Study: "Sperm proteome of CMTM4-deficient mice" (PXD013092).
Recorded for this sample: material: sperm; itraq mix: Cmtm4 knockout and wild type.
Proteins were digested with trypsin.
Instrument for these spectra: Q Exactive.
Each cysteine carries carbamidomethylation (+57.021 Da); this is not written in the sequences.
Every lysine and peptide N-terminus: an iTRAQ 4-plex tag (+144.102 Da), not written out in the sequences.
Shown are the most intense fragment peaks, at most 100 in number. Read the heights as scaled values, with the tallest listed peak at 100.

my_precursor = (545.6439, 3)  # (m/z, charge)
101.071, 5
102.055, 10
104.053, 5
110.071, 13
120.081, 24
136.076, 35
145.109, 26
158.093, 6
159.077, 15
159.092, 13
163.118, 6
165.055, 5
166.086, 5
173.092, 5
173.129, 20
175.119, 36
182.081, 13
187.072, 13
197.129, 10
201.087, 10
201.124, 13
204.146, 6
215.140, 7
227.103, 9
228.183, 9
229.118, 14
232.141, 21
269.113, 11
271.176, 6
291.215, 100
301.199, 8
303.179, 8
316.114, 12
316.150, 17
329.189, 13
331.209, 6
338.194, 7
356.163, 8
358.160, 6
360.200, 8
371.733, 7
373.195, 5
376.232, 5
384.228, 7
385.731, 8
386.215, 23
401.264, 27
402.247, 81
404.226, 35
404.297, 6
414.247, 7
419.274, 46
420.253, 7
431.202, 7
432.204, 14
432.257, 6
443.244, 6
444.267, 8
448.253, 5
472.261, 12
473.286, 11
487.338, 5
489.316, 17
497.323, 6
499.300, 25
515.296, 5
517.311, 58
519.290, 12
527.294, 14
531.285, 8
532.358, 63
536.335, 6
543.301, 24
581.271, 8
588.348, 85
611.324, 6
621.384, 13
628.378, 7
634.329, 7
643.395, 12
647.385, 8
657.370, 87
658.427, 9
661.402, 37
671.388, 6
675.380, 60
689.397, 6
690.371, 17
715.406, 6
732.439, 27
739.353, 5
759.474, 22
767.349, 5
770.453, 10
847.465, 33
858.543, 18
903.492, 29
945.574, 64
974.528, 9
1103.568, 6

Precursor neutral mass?
It comes to 1633.910 Da, via (m/z − 1.00728) × 3.

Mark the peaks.
101.071: Q immonium
102.055: E immonium
145.109: whole tag
159.077: internal-AS
173.092: internal-AT
173.129: internal-SI-CO
187.072: internal-DA
197.129: internal-TL-H2O
201.087: internal-AE
201.124: internal-SI
204.146: a1
215.140: internal-TL
229.118: internal-ID
232.141: b1
291.215: y1
303.179: b2
316.114: internal-DAE
316.150: internal-SID
376.232: a3
386.215: b3-H2O
401.264: y2-H2O
402.247: y2-NH3
404.226: b3
419.274: y2
472.261: y7-NH3++
489.316: a4
499.300: b4-H2O
517.311: b4
532.358: y3
588.348: b5
643.395: y4-H2O
647.385: a6
657.370: b6-H2O
661.402: y4
675.380: b6
715.406: y5-NH3
732.439: y5
770.453: b7-H2O
847.465: y6
903.492: b8
974.528: b9
1103.568: b10

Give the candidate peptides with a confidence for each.
SATLASIDAELQK (0.99)

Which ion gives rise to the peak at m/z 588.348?
Peak m/z 588.348 -> b5: the first 5 residues (SATLA), charge 1+.

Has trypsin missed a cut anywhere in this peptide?
No missed sites.